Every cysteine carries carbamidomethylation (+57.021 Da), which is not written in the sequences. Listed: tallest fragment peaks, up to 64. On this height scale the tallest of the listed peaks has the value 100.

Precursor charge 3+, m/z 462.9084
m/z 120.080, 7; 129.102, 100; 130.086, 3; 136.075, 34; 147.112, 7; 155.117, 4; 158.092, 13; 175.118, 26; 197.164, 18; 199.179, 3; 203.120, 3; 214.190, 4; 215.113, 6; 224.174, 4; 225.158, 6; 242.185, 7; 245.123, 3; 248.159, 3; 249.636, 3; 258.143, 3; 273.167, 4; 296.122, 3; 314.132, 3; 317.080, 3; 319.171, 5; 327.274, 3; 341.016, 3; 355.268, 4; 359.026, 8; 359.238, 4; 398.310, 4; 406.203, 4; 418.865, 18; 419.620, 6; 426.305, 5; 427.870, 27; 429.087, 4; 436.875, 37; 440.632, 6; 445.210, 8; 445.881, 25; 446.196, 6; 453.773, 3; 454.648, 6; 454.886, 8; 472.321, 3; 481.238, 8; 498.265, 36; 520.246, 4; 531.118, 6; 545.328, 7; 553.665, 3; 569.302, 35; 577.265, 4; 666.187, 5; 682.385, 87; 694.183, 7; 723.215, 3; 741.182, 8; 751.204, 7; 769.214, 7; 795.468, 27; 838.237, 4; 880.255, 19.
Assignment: SKPSEPSEPTVTK, 0.30
Matched peaks: 129.102 -> y1-H2O, 130.086 -> y1-NH3, 147.112 -> y1, 248.159 -> y2, 273.167 -> y5^2+, 545.328 -> y5

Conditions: Sample from Mus musculus. The sample: strain: C57BL/6J; material: quadriceps muscle; extract: multiplexed kinase inhibitor bead enrichment. Proteins were digested with trypsin. Acquired on Q Exactive HF with HCD.